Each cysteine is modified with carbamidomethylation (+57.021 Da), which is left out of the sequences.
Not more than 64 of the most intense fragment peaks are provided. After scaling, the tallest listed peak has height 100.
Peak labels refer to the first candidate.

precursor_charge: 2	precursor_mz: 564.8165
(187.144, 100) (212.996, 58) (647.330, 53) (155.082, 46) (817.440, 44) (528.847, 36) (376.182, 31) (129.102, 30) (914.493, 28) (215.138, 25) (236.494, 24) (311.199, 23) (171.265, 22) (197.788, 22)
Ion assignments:
376.182  y3+ +NDK
647.330  y6+ +ASI
817.440  y8+ +GL
914.493  y9+ +P
215.138  b2+ +TL
129.102  y1-H2O+
187.144  a2+
155.082  int. PG
First choice: TLPGLASINDK, fairly confident, 90%
Modifications: none | Molecular formula: C49H85N13O17 | Monoisotopic mass: 1127.6186 Da | Mass error: -0.2 ppm | Explained intensity: 66% | Bonds covered: 4 of 10 | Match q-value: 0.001 | Species: Enterococcus faecalis | Measured neutral mass: 1127.618 Da | Order not shown by the fragments: T1-L2, G4-L5, A6-I8, N9-K11

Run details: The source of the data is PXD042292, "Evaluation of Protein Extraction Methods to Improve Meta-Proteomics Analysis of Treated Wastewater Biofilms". The digest was prepared with trypsin. For these measurements the instrument was Q Exactive HF.